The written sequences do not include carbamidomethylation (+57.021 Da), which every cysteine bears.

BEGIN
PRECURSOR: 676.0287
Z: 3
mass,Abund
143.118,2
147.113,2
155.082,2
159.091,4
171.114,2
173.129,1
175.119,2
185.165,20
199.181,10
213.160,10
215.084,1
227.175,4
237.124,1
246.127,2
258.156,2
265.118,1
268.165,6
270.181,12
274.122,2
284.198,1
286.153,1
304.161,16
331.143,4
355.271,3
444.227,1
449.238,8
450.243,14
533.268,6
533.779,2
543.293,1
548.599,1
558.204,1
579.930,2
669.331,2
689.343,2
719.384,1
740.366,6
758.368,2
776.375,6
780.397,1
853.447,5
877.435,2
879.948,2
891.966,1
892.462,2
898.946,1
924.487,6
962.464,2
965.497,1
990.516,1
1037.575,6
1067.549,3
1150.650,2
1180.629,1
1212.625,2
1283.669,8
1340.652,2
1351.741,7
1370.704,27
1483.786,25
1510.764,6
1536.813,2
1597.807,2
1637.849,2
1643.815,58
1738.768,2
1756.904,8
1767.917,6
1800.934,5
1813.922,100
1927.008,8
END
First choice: VLGLCLSAALNRPLEDT(+27.99)R, probability 0.90
Mods: formylation on T17 | Elemental formula: C86H148N26O28S | Precursor mass error: -1.7 ppm | Precursor neutral mass: 2025.064 Da | Residues the ladder does not order: A9-R12, P13-D16
What each peak is: 175.119 -> y1, 304.161 -> y2, 758.368 -> y6, 1212.625 -> y10, 1283.669 -> y11, 1370.704 -> y12, 1483.786 -> y13, 1643.815 -> y14, 1756.904 -> y15, 1813.922 -> y16, 1927.008 -> y17, 213.160 -> b2, 270.181 -> b3, 543.293 -> b5, 286.153 -> y2-H2O, 898.946 -> y16-NH3²⁺, 853.447 -> b16-NH3²⁺, 185.165 -> a2, 143.118 -> internal-LG-CO, 171.114 -> internal-LG, 246.127 -> internal-LC-CO, 274.122 -> internal-LC, 284.198 -> internal-LGL, 331.143 -> internal-GLC, 444.227 -> internal-LGLC

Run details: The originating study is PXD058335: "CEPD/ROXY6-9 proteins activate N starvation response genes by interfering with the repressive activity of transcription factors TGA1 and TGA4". Derived from Arabidopsis thaliana. Recorded for this sample: strain: Col-0; material: root; treatment: biotin 150 µM, 1 h; extract: streptavidin pull-down of biotinylated proteins. Enzyme used for proteolysis: trypsin. Recorded on Q Exactive HF. Where isotope peaks gave a fragment's charge, it was converted to its singly charged m/z.